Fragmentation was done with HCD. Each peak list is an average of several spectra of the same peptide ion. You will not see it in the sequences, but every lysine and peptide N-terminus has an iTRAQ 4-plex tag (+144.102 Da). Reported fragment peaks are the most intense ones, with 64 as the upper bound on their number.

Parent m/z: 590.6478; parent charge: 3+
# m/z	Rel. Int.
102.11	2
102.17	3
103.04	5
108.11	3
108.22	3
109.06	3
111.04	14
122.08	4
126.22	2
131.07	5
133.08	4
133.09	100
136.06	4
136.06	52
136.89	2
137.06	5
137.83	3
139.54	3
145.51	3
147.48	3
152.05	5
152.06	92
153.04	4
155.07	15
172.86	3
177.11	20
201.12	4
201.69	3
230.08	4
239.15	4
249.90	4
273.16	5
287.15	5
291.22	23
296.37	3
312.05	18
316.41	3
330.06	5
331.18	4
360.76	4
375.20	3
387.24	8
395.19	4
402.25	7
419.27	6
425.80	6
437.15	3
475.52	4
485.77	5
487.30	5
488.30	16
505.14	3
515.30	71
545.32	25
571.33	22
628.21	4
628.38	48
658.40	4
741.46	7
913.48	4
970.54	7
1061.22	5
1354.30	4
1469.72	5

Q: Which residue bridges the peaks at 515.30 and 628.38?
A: The gap amounts to 113.08; the matching residue is leucine or isoleucine (L/I) at residue mass 113.08.

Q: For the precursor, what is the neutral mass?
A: First m/z − 1.00728, then × 3: 1768.922 Da.

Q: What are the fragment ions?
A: y1+ 291.22; b2+ 387.24; y2-NH3+ 402.25; y2+ 419.27; a3+ 487.30; y3-H3PO4+ 488.30; b3+ 515.30; b4+ 628.38; b5+ 741.46; b7+ 970.54

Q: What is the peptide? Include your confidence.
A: {"EIQILNDLTS[Phospho]QK": "very likely", "EIQILNDLT[Phospho]SQK": "long shot"}
The peaks do not settle the modification site.

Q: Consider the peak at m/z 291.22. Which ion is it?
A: m/z 291.22 is due to y1+, that is, the last residue (K), charge 1+.

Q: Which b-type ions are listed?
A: b2, b3, b4, b5 and b7.

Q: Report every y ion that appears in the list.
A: y1 and y2.